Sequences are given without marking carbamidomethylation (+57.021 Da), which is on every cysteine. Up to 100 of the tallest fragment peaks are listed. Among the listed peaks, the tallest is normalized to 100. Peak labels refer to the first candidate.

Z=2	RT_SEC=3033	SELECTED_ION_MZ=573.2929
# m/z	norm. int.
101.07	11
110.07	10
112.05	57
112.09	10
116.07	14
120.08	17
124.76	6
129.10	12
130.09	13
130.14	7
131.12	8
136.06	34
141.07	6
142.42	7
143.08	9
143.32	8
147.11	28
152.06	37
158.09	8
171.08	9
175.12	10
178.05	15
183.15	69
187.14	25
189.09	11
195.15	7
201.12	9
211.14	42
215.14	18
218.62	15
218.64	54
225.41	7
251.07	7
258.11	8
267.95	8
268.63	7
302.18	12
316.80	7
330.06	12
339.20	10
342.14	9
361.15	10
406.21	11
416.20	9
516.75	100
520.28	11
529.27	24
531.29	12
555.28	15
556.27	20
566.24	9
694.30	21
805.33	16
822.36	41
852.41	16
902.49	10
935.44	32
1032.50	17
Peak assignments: 147.11: y1 +K, 406.21: y3 +CV, 566.24: y4 +C, 694.30: y5 +Q, 822.36: y6 +Q, 935.44: y7 +L, 1032.50: y8 +P, 516.75: y8^2, 211.14: b2 +LP, 129.10: y1-H2O, 130.09: y1-NH3, 805.33: y6-NH3, 183.15: a2, 339.20: internal-PLQ, 101.07: imm(Q)
Rank 1: LPLQQCCVK
Confidence: confident, 99%
Formula: C48H84N14O14S2; Calculated mass: 1144.5733 Da; Precursor mass error: -1.8 ppm; Matched intensity: 42%; Bond coverage: 7 of 8; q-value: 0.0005; Source protein: Keratinocyte proline-rich protein (KPRP, Q5T749); Location: 11-19; Protein's organism: Homo sapiens; Measured neutral mass: 1144.571 Da

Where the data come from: The sample analysed here came from Homo sapiens. Sample details: material: CD4+ T helper cells (TH0 culture); treatment: no UV crosslinking; extract: oligo-dT RNA interactome capture eluate, RNase treated. Peptides were produced with trypsin as the protease. The instrument was Q Exactive HF, and the fragmentation method was HCD.